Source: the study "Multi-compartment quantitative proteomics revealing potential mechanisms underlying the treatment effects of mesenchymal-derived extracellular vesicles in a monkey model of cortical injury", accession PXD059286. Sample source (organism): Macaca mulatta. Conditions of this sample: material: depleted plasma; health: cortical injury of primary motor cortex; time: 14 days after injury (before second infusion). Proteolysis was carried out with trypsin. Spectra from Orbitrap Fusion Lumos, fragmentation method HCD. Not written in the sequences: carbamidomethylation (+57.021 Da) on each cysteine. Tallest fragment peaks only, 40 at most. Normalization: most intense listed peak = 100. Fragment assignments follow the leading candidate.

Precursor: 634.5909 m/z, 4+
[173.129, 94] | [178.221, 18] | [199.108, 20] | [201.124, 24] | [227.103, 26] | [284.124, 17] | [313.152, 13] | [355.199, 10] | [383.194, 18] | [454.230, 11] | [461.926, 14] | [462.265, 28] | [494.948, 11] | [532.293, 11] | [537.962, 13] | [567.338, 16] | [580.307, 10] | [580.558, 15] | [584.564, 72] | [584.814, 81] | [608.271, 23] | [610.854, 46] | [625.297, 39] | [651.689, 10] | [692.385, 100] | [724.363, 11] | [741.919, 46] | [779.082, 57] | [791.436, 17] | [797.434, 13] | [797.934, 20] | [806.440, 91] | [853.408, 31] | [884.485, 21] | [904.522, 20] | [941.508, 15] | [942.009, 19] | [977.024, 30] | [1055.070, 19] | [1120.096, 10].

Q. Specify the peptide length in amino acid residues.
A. 24 residues.

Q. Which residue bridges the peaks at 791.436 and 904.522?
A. The distance between the peaks is 113.086, which fits the residue mass of leucine or isoleucine (L/I), 113.084.

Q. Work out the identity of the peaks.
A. 173.129 a2 | 199.108 internal-PE-28 | 201.124 b2 | 227.103 internal-PE | 284.124 internal-PEG | 383.194 internal-PEGV | 454.230 internal-PEGVA | 461.926 y12(3+) | 462.265 y4 | 494.948 y13(3+) | 537.962 y14(3+) | 567.338 y10(2+) | 584.564 y22(4+) | 584.814 y22(4+) iso1 | 610.854 y11(2+) | 651.689 y18(3+) | 692.385 y12(2+) | 741.919 y13(2+) | 779.082 y22(3+) | 791.436 y7 | 797.434 y14-18(2+) | 797.934 y14-17(2+) | 806.440 y14(2+) | 884.485 y16(2+) | 904.522 y8 | 941.508 y17(2+) | 942.009 y17(2+) iso1 | 977.024 y18(2+) | 1055.070 y20(2+)

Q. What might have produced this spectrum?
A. SLPEGVANGVEVYSTKINSKVTSR - very strong, 99%